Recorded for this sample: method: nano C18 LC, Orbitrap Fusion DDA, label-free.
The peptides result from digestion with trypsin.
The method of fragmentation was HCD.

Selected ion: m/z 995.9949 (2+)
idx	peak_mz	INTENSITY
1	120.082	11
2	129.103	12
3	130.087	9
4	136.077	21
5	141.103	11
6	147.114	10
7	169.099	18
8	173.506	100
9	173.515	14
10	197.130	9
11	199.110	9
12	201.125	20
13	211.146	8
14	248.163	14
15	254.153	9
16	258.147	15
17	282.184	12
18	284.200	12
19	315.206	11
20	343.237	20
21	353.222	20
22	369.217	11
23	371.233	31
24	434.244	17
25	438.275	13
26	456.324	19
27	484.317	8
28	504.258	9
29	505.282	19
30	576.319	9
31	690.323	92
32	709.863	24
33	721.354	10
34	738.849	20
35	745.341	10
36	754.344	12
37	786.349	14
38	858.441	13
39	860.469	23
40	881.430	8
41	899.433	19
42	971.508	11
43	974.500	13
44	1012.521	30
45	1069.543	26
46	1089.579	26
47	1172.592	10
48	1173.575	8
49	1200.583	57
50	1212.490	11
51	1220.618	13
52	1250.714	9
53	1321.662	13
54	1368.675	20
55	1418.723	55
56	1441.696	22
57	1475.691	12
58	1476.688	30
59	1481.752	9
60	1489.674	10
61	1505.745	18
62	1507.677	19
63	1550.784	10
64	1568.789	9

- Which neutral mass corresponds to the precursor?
  Mass (neutral) 1989.975 Da, computed as (m/z − 1.00728) × 2.

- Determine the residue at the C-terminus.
  Lysine [K].

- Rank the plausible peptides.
  #1 GM[Oxidation]PALSPTMTQGNLAAWTK | 95%

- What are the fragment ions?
  * 129.103 = y1-H2O
* 130.087 = y1-NH3
* 147.114 = y1
* 248.163 = y2
* 282.184 = int PAL
* 369.217 = int PALS
* 434.244 = y3
* 505.282 = y4
* 576.319 = y5
* 709.863 = y13²⁺
* 860.469 = y8
* 971.508 = y9-NH3
* 1089.579 = y10
* 1220.618 = y11
* 1321.662 = y12
* 1418.723 = y13
* 1505.745 = y14

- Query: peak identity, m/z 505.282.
  m/z 505.282 is y4: the last 4 residues (AWTK), charge 1+.

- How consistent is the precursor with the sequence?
  The computed m/z is 995.9899; the error is therefore +5.0 ppm.